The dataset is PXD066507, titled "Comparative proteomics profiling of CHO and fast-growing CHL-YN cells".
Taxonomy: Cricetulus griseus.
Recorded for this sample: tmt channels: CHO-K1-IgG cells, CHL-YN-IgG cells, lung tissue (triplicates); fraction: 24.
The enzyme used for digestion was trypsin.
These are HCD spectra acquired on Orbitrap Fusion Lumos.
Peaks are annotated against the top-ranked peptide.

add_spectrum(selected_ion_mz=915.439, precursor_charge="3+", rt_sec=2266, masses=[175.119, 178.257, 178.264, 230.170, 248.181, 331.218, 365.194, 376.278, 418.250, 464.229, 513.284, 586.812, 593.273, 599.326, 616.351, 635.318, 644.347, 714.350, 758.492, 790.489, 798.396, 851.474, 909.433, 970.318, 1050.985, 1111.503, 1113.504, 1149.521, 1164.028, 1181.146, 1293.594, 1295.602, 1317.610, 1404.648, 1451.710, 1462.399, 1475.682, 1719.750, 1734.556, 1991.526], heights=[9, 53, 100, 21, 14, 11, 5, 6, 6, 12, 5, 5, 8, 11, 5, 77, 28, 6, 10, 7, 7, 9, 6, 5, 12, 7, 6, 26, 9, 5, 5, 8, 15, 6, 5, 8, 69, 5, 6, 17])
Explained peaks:
| m/z | ion |
|---|---|
| 175.119 | y1 |
| 464.229 | y4 |
| 593.273 | y5 |
| 1149.521 | y11 |
| 1317.610 | y13 |
| 1404.648 | y14 |
| 1475.682 | y15 |
| 1719.750 | y17 |
| 1050.985 | y20^2+ |
| 1164.028 | y22^2+ |
| 331.218 | b1 |
| 418.250 | b2 |
| 644.347 | b4 |
| 513.284 | b7^2+ |
| 635.318 | b9^2+ |
| 714.350 | b11^2+ |
| 798.396 | b13^2+ |
| 616.351 | a4 |
| 909.433 | p-18^3+ |
| 230.170 | tag ion |
Potential peptides:
- [TMT6plex]-TSPEPQREN[Deamidated]ASPAPGTTAEEAMSR (0.90)
Formula: C109[13C]4H183N32[15N]O44S; Calculated monoisotopic mass: 2743.2922 Da; Explained intensity: 54%; Bonds covered: 11 of 23; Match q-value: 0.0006